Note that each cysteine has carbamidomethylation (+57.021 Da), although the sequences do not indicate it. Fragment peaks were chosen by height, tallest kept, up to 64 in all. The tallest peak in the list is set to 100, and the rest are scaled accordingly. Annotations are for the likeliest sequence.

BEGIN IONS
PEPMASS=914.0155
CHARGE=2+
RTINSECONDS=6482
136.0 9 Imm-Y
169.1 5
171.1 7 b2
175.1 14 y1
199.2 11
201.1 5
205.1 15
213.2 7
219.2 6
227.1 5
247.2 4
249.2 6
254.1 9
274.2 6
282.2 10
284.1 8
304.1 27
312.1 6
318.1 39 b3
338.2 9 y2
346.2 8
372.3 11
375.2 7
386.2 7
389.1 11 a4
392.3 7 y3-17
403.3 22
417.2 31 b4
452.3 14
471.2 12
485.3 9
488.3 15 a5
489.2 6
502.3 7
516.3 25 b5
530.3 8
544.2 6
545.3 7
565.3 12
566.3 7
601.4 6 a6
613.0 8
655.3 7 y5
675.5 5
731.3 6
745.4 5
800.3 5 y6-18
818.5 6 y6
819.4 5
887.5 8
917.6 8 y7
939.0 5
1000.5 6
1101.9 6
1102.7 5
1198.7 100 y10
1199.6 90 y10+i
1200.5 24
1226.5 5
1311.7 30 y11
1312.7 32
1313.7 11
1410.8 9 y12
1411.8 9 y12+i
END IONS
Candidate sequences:
1) IGM(ox)VVLPAIVYFVAYR [0.99]
PTMs: oxidation on M3 | Molecular formula: C89H139N19O20S | Mass error: -0.0 ppm | Share of listed intensity explained: 52% | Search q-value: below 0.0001 | Order taken from the database: I1-G2, P7-I9, F12-A14

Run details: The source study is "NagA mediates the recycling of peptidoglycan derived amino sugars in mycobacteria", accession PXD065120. Sample from Mycolicibacterium smegmatis. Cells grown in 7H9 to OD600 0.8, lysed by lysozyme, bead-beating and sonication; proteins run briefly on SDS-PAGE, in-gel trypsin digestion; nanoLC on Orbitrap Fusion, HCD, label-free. Sample conditions: material: whole cells; medium: Middlebrook 7H9; time: mid-exponential phase (OD600 0.8); genotype: nagA deletion mutant. The protein sample was treated with trypsin for digestion. MS instrument: Orbitrap Fusion. Expect fragment mass errors of up to 0.5 m/z.